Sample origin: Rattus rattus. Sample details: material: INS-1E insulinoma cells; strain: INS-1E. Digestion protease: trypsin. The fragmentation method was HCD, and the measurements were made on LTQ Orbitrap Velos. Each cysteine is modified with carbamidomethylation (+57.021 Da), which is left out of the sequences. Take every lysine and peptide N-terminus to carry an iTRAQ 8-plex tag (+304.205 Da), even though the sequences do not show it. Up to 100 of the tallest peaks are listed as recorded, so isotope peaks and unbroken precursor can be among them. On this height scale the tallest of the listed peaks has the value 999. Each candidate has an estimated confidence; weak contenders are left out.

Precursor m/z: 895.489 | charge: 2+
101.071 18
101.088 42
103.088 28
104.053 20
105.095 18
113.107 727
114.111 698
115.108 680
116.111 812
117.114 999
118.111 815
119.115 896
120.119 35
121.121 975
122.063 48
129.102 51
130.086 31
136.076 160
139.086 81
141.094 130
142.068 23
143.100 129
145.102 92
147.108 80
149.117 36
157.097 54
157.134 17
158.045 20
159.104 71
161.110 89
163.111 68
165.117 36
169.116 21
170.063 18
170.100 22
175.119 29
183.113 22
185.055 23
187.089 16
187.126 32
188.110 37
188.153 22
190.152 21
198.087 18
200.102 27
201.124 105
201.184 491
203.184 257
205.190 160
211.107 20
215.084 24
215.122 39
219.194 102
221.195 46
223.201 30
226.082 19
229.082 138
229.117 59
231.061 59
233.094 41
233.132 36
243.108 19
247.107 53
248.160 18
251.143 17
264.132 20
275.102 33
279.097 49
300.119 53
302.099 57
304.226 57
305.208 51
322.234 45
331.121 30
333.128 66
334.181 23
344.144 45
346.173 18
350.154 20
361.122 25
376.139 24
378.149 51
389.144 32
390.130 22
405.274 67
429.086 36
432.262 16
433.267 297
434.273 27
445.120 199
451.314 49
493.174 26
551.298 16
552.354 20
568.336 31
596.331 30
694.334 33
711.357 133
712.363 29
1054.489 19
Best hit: QYDIDDAITK (99%)
Modified residues: only the fixed ones | Chemical formula: C65[13C]14H128N18[15N]2O26 | Bond coverage: 6 of 9 | Source protein: Plectin (Plec, A0A0G2K5T2)
Ion assignments: 117.114 reporter ion | 121.121 reporter ion | 119.115 reporter ion | 118.111 reporter ion | 116.111 reporter ion | 113.107 reporter ion | 114.111 reporter ion | 115.108 reporter ion | 433.267 b_1 | 136.076 imm. Y | 711.357 b_3 | 405.274 a_1 | 305.208 intact tag | 451.314 y_1 | 120.119 reporter ion | 694.334 b_3-NH3 | 568.336 a_2 | 596.331 b_2 | 712.363 b_3 isotope | 434.273 b_1 isotope | 552.354 y_2 | 1054.489 b_6 | 101.071 imm. Q